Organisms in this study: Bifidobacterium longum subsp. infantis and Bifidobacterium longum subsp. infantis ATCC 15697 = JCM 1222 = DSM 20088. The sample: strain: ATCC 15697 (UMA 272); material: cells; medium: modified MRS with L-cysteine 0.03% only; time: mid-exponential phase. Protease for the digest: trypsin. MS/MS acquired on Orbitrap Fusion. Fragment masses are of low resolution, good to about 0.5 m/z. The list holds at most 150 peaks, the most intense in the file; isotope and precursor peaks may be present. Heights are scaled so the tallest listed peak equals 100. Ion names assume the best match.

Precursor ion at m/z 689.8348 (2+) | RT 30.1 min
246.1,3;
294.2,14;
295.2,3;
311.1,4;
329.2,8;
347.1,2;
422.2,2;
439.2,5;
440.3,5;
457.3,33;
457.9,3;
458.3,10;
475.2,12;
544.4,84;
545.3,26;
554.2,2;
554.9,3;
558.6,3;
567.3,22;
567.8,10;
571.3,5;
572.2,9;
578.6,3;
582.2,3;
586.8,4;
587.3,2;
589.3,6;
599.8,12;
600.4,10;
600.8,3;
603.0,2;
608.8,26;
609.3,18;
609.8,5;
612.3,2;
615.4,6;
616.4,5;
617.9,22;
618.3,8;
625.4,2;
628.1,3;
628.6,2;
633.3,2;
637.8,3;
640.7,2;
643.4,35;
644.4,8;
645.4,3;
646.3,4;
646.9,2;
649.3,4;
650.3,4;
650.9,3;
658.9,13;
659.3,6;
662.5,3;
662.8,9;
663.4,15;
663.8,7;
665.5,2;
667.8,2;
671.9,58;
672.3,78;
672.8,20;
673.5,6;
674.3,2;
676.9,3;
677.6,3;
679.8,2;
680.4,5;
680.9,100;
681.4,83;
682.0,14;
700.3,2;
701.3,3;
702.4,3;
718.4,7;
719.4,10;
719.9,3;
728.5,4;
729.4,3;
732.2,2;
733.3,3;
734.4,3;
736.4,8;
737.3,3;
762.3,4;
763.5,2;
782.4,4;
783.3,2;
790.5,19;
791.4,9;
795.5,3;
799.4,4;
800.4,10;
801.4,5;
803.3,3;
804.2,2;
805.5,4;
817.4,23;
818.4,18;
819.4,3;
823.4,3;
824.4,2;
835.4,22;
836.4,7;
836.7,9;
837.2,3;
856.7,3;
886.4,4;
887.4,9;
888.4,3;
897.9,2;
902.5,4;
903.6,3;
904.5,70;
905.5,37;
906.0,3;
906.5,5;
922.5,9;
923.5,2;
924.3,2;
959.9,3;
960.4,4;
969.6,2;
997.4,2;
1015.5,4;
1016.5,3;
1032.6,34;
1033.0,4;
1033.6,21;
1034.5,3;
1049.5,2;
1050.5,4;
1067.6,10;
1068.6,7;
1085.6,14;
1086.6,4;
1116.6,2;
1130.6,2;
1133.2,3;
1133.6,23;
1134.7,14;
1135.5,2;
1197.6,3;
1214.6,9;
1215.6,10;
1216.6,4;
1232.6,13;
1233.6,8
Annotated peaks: 294.2 y(2) +FK | 457.3 y(3) +Y | 544.4 y(4) +S | 643.4 y(5) +V | 790.5 y(6) +F | 904.5 y(7) +N | 1032.6 y(8) +Q | 1133.6 y(9) +T | 567.3 y(9)++ | 617.9 y(10)++ +T | 475.2 b(5) | 589.3 b(6) +N | 736.4 b(7) +F | 835.4 b(8) +V | 922.5 b(9) +S | 1085.6 b(10) +Y | 1232.6 b(11) +F | 625.4 y(5)-H2O | 1015.5 y(8)-NH3 | 1116.6 y(9)-NH3 | 329.2 b(4)-H2O | 571.3 b(6)-H2O | 572.2 b(6)-NH3 | 718.4 b(7)-H2O | 719.4 b(7)-NH3 | 817.4 b(8)-H2O | 1067.6 b(10)-H2O | 1214.6 b(11)-H2O | 1215.6 b(11)-NH3 | 680.9 p-H2O++ | 545.3 y(4) iso1 | 644.4 y(5) iso1 | 737.3 b(7) iso1 | 791.4 y(6) iso1 | 836.4 b(8) iso1 | 905.5 y(7) iso1 | 923.5 b(9) iso1 | 1016.5 y(8)-NH3 iso1 | 1086.6 b(10) iso1 | 1134.7 y(9) iso1 | 1233.6 b(11) iso1
Candidate: SGTTQNFVSYFK
Confidence: 99%
Alternatives: none
Formula: C63H91N15O20; Calculated mass: 1377.6565 Da; Mass error: -1.0 ppm; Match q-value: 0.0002; Protein: Phosphate-binding protein (Blon_0363, B7GMY1); Measured neutral mass: 1377.655 Da